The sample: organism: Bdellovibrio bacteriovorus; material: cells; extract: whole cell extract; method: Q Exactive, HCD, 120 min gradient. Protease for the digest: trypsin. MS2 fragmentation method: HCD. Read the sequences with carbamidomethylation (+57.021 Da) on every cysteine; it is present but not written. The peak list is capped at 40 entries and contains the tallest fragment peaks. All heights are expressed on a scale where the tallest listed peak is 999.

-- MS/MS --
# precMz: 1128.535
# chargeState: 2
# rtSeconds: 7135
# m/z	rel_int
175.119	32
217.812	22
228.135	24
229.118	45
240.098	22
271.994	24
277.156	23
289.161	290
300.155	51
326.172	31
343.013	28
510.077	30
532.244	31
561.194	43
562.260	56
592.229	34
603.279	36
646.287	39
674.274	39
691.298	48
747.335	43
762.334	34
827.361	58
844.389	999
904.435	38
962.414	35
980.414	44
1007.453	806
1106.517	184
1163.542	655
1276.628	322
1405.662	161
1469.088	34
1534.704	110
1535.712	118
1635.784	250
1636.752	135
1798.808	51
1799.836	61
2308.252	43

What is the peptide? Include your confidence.
LDAASYTEELGVYPGQSADNR (confidence 0.90)

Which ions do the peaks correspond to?
175.119 [y1]; 229.118 [b2]; 289.161 [y2]; 300.155 [b3]; 562.260 [y5]; 603.279 [b6-H2O]; 747.335 [y7]; 827.361 [y8-NH3]; 844.389 [y8]; 962.414 [b9-H2O]; 980.414 [b9]; 1007.453 [y9]; 1106.517 [y10]; 1163.542 [y11]; 1276.628 [y12]; 1405.662 [y13]; 1534.704 [y14]; 1535.712 [y14 iso1]; 1798.808 [y16]

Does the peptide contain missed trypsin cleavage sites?
There are none.

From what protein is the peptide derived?
PorV/PorQ family protein (B9G79_03675, A0A1Z3N5H8, Bdellovibrio bacteriovorus), residues 332 to 352.